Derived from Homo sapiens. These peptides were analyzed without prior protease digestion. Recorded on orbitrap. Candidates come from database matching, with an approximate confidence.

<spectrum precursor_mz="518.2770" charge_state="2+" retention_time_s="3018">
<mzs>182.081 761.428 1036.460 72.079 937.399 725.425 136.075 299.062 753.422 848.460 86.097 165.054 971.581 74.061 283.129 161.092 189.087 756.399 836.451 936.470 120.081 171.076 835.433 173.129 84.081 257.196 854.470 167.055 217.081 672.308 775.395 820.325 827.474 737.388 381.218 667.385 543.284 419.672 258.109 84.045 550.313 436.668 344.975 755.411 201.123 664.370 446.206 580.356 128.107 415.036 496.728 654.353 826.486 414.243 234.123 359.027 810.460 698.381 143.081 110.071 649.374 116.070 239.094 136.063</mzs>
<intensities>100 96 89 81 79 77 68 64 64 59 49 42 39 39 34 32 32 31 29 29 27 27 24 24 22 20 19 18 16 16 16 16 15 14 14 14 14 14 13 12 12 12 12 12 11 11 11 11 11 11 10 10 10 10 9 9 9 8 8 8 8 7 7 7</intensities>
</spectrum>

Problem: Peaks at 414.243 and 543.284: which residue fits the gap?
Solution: The step is 129.041; glutamate (E) has residue mass 129.043 and matches it.

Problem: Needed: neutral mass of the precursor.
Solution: (m/z − 1.00728) × 2 = 1034.539 Da.

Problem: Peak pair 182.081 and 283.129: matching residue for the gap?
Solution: Delta = 101.048; match: threonine (T) (residue mass 101.048).

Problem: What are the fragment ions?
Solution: 72.079 = V immonium, 74.061 = T immonium, 84.045 = E-18 immonium, 86.097 = L/I immonium, 136.075 = Y immonium, 173.129 = a2, 182.081 = y1, 201.123 = b2, 283.129 = y2, 414.243 = b4, 543.284 = b5, 725.425 = a7, 753.422 = b7, 835.433 = y7, 836.451 = b8-18, 854.470 = b8, 936.470 = y8

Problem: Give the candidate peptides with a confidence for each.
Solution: VTGREPLTY
Estimated confidence: 0.99

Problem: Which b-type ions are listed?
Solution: b2, b4, b5, b7 and b8.